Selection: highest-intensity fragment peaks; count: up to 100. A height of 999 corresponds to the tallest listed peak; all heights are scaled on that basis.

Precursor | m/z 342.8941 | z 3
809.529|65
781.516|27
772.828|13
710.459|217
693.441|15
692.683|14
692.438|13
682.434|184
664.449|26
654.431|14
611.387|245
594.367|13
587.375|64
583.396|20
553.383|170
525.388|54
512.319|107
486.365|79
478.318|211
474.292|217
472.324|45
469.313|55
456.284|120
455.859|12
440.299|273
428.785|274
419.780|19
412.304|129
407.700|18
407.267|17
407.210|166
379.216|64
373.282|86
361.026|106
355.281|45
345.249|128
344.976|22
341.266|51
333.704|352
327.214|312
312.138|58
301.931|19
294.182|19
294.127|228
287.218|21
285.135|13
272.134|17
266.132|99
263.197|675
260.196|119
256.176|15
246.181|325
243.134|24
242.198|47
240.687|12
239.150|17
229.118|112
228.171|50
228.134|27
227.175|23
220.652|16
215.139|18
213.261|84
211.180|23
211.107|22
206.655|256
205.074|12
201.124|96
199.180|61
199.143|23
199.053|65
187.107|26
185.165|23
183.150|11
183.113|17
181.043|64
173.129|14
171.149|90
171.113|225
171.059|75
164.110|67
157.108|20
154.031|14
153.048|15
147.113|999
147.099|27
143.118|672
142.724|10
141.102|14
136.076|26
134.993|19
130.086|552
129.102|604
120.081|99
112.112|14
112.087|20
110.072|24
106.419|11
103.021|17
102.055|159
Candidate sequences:
1) AVRILEVVK: 0.99
Mods: none
Chemical formula: C47H87N13O12
Precursor mass error: +0.7 ppm
Bond coverage: 8 of 8
Protein: Cytochrome c oxidase subunit 5A, mitochondrial (Cox5a, P12787)
Location: 101-109
Peptide ends: one end was not made by the enzyme
Residues the ladder does not order: none
Peak assignments:
102.055: Imm-E
112.087: Imm-R-NH3
129.102: y1-H2O
130.086: y1-NH3
143.118: a2
147.113: y1
164.110: b3++
171.113: b2
171.149: internal VV-CO
173.129: y3++
199.143: internal VV
199.180: internal IL-CO
201.124: internal EV-CO
211.107: internal EV-H2O
215.139: internal LE-CO
220.652: b4++
227.175: internal IL
228.171: y2-H2O
229.118: internal EV
243.134: internal LE
246.181: y2
256.176: internal VR
327.214: b3
345.249: y3
412.304: a4
419.780: y7-H2O++
428.785: y7++
440.299: b4
456.284: y4-H2O
469.313: y8-H2O++
474.292: y4
478.318: y8++
512.319: internal RILE
525.388: a5
553.383: b5
587.375: y5

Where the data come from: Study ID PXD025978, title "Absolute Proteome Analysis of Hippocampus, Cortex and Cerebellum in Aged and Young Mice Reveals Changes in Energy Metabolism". In terms of species, the sample is from Mus musculus. The sample: strain: C57BL/10J; extract: SDS lysate, MED FASP LysC and trypsin digest. The enzyme used for digestion was trypsin. Recorded with HCD fragmentation (instrument: Q Exactive HF).